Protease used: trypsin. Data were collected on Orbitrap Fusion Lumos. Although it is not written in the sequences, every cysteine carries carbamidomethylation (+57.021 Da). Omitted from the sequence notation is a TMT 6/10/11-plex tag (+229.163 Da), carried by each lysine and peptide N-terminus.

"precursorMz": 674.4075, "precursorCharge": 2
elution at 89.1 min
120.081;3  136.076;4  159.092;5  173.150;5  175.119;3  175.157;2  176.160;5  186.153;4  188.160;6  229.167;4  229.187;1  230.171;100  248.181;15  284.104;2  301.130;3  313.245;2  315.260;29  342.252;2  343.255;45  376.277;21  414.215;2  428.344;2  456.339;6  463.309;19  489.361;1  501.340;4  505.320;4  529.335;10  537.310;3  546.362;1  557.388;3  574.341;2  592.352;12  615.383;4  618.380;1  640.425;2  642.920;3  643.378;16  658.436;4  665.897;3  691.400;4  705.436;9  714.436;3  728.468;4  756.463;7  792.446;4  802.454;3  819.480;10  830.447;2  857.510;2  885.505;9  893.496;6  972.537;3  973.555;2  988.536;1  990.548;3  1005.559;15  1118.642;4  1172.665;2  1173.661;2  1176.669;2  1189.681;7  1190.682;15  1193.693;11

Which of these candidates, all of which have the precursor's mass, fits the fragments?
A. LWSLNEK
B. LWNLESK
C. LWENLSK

Option B, LWNLESK. b and y ions matched in the spectrum: 7 for A, 12 for B and 8 for C.

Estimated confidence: 99%
Fragment assignments: 230.171 -> cleaved tag; 343.255 -> b1; 315.260 -> a1; 376.277 -> y1; 463.309 -> y2; 643.378 -> b3; 1005.559 -> y6; 592.352 -> y3; 819.480 -> y5; 529.335 -> b2; 705.436 -> y4; 885.505 -> b5; 756.463 -> b4; 159.092 -> immonium W; 728.468 -> a4; 501.340 -> a2; 615.383 -> a3; 301.130 -> int WN; 972.537 -> b6; 802.454 -> y5-NH3; 665.897 -> prec-NH3++; 574.341 -> y3-H2O; 857.510 -> a5; 414.215 -> int WNL; 988.536 -> y6-NH3
Probable co-eluting peptide: LITTWEK, charge 2, m/z 674.92; its peaks: 456.339 -> b2; 505.320 -> y2; 557.388 -> b3; 658.436 -> b4; 691.400 -> y3; 792.446 -> y4; 893.496 -> y5; 973.555 -> b6